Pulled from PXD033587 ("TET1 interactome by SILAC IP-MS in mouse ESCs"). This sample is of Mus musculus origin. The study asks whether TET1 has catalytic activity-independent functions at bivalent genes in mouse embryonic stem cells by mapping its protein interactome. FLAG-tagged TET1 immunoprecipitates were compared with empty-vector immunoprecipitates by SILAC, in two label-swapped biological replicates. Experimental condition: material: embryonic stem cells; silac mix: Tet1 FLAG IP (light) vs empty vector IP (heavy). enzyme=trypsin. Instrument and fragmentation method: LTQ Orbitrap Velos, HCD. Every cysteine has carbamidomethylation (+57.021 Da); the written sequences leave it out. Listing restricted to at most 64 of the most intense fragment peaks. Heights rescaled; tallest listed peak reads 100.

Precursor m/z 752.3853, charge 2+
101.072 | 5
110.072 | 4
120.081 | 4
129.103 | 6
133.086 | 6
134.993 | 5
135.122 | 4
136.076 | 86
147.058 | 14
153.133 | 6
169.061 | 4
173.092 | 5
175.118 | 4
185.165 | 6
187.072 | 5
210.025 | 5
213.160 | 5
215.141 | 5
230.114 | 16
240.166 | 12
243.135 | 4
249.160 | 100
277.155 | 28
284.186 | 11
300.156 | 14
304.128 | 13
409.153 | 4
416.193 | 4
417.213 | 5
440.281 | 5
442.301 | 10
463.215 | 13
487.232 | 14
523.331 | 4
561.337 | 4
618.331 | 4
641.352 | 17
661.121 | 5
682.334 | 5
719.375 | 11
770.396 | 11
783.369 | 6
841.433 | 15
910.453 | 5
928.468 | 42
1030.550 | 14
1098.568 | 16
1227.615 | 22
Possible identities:
1) YIEGLSAESNSISK[+6.0201]	very high
Chemical formula: C58[13C]6H104N16O25 | Monoisotopic mass: 1502.7560 Da | Precursor mass error: +0.0 ppm | Explained intensity: 68% | Backbone bonds with an ion: 10 of 13 | Source protein: Protein polybromo-1 (Pbrm1, Q8BSQ9) | Location: 1558-1571 | Observed mass: 1502.756 Da | Stretches of unproven order: Y1-I2, S9-N10, S11-I12
Matched peaks: 153.13 [y1]; 240.17 [y2]; 440.28 [y4]; 641.35 [y6]; 770.40 [y7]; 841.43 [y8]; 928.47 [y9]; 1098.57 [y11]; 1227.62 [y12]; 277.16 [b2]; 463.22 [b4]; 135.12 [y1-H2O]; 910.45 [y9-H2O]; 249.16 [a2]; 169.06 [internal EG-H2O]; 187.07 [internal EG]; 215.14 [internal IE-CO]; 243.14 [internal IE]; 300.16 [internal IEG]; 136.08 [immonium Y]